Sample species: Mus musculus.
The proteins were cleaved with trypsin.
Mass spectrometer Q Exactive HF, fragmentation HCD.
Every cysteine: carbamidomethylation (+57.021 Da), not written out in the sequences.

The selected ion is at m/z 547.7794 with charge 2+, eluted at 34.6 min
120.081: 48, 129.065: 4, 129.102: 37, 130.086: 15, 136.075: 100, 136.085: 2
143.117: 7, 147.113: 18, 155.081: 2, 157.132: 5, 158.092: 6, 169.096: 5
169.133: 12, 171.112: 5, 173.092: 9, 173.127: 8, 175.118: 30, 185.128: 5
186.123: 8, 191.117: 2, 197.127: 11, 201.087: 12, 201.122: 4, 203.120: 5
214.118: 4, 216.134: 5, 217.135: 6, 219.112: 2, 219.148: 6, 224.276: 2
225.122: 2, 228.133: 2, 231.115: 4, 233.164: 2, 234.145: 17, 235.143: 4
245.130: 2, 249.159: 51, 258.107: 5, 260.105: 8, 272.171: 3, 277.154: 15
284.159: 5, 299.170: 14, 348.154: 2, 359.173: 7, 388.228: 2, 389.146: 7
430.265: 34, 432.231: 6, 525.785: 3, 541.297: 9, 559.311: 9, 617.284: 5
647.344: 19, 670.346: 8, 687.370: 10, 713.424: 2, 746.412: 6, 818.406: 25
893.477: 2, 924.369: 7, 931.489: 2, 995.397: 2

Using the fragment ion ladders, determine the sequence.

The precursor at m/z 547.7794, charge 2+, has a neutral mass of 1093.544 Da.

y series, read from the C-terminus, beginning at water plus a proton (19.018):
y1 147.113: +128.095 = K
y2 234.145: +87.032 = S
y4 430.265: +196.120 = a gap that may be P + V (this step gives no order)
y5 559.311: +129.046 = E
y6 687.370: +128.059 = Q
y7 818.406: +131.036 = M
y8 931.489: +113.083 = L/I
Spacing between the final y ion and MH+: 163.06 = Y

Result: YLMQE<gap 196.120>SK, incomplete where a mass is shown. Leu and Ile weigh the same, so both are written L.

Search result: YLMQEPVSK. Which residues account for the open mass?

196.120 Da is PV, whose residues add up to 196.121.
The whole peptide comes to 1093.548 Da, against 1093.544 measured.

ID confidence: very strong, 99%
Peaks accounted for: 147.11 is y1+, 234.15 is y2+, 430.27 is y4+, 559.31 is y5+, 687.37 is y6+, 818.41 is y7+, 931.49 is y8+, 277.15 is b2+, 129.10 is y1-H2O+, 130.09 is y1-NH3+, 216.13 is y2-H2O+, 541.30 is y5-H2O+, 249.16 is a2+, 169.13 is internal PV-CO, 197.13 is internal PV, 217.14 is internal LM-CO, 245.13 is internal LM, 258.11 is internal QE, 260.11 is internal MQ, 284.16 is internal PVS, 389.15 is internal MQE, 136.08 is immonium Y